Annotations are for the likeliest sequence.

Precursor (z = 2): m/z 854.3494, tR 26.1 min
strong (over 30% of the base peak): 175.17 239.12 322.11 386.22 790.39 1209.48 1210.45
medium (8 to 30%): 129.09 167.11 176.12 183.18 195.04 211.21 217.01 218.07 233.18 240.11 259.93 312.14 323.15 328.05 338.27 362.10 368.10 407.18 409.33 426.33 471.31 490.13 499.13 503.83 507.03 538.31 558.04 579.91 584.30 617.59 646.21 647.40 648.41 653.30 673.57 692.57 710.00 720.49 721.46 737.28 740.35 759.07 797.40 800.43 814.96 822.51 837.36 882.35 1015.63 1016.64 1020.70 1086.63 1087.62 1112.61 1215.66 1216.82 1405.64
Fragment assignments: {"y1": 175.17, "y2": 338.27, "y3": 409.33, "y4": 538.31, "y5": 653.30, "y7": 882.35, "y10": 1209.48, "b2": 239.12, "b3": 386.22, "b3-H2O": 368.10, "a2": 211.21, "b4 or y8 2+": 499.13, "y10 M+1": 1210.45}
Rank 1: THM[Oxidation]LPDDNDDEAYR (prob. 99%)
Explained intensity: 32%; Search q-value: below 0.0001; From protein: Bifunctional glutamine synthetase adenylyltransferase/adenylyl-removing enzyme (glnE, A0R082); Measured neutral mass: 1706.684 Da; Order not shown by the fragments: T1-H2, P5-D7, N8-D9

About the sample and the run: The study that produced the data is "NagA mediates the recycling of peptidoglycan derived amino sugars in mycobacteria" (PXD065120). The sample originates from Mycolicibacterium smegmatis. Sample conditions: material: whole cells; medium: Middlebrook 7H9; time: mid-exponential phase (OD600 0.8); genotype: nagA deletion mutant. Enzyme used for proteolysis: trypsin. Run on Orbitrap Fusion. Expect fragment mass errors of up to 0.5 m/z.